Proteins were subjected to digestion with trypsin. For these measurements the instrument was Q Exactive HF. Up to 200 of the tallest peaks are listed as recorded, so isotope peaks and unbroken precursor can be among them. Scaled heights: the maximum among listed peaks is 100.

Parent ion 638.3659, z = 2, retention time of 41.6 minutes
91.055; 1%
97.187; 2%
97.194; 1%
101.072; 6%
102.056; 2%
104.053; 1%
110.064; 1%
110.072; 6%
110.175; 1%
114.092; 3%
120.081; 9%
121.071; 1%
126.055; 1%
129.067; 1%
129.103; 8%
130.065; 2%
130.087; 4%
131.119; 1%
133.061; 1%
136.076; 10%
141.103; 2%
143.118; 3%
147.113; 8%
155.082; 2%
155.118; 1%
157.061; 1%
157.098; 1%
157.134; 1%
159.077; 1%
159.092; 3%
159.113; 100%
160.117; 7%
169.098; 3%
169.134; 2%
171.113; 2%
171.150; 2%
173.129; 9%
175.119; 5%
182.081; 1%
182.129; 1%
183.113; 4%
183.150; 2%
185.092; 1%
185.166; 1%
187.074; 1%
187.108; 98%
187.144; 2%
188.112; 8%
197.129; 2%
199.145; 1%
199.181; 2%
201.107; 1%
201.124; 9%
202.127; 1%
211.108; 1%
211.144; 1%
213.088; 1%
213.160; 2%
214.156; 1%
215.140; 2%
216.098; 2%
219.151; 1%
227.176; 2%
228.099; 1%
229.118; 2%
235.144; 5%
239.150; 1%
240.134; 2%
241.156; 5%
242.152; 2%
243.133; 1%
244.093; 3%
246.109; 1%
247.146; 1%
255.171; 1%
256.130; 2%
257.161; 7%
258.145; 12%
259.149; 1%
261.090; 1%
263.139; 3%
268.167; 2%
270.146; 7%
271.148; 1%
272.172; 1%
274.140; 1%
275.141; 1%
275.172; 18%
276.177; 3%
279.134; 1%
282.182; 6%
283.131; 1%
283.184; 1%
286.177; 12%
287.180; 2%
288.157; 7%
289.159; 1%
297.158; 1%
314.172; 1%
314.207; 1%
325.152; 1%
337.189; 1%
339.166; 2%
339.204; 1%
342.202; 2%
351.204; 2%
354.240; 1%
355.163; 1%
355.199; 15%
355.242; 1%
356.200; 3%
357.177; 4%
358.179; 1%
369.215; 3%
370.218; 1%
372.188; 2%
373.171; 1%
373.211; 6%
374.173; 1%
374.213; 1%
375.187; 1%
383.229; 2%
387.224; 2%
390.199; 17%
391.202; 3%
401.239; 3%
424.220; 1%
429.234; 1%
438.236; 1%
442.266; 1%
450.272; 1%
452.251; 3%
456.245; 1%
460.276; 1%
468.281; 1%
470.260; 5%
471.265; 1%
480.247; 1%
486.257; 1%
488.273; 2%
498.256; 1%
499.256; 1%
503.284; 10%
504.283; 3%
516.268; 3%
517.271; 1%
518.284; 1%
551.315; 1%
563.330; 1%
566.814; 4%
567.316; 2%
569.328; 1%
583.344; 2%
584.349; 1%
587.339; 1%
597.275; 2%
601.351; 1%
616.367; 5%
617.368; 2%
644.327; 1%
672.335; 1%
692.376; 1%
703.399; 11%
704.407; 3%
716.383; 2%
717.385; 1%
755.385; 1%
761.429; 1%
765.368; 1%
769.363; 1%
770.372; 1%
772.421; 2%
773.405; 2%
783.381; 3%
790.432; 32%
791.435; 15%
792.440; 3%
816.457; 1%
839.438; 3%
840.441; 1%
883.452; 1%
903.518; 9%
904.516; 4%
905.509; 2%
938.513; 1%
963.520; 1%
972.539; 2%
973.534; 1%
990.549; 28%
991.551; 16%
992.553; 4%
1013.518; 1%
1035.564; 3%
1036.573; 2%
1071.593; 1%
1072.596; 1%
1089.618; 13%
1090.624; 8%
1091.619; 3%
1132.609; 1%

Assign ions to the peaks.
y1+ +K: 147.11
y2+ +Q: 275.17
y3+ +D: 390.20
y4+ +L: 503.28
y5+ +L: 616.37
y6+ +S: 703.40
y7+ +S: 790.43
y8+ +I: 903.52
y9+ +S: 990.55
y10+ +V: 1089.62
b2+ +SV: 187.11
b3+ +V: 286.18
b4+ +S: 373.21
y1-H2O+: 129.10
y1-NH3+: 130.09
y2-H2O+: 257.16
y2-NH3+: 258.15
y3-H2O+: 372.19
y3-NH3+: 373.17
y4-NH3+: 486.26
y7-H2O+: 772.42
y7-NH3+: 773.41
y9-H2O+: 972.54
y10-NH3+: 1072.60
b2-H2O+: 169.10
b3-H2O+: 268.17
b4-H2O+: 355.20
b5-H2O+: 468.28
a2+: 159.11
int. VV-CO: 171.15
int. SI-CO: 173.13
int. SI-H2O: 183.11
int. VV: 199.15
int. LL-CO: 199.18
int. SI: 201.12
int. DQ-CO: 216.10
int. LL: 227.18
int. LD: 229.12
int. DQ: 244.09
int. SIS-H2O: 270.15
int. SIS: 288.16
int. SLL: 314.21
int. LLD: 342.20
int. LDQ: 357.18
int. SISS: 375.19
int. VSIS: 387.22
int. ISSL: 401.24
int. SLLD: 429.23
int. LLDQ: 470.26
imm Q: 101.07
a2+ M+1: 160.12
b2+ M+1: 188.11
int. SI M+1: 202.13
y2-NH3+ M+1: 259.15
int. SIS-H2O M+1: 271.15
y2+ M+1: 276.18
b3+ M+1: 287.18
int. SIS M+1: 289.16
b4-H2O+ M+1: 356.20
int. LDQ M+1: 358.18
b4+ M+1: 374.21
y3+ M+1: 391.20
int. LLDQ M+1: 471.27
y4+ M+1: 504.28
y5+ M+1: 617.37
y6+ M+1: 704.41
y7+ M+1: 791.44
y7+ M+2: 792.44
y8+ M+1: 904.52
y9+ M+1: 991.55
y9+ M+2: 992.55
y10+ M+1: 1090.62
y10+ M+2: 1091.62

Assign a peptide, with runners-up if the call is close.
1. SVVSISSLLDQK, 0.99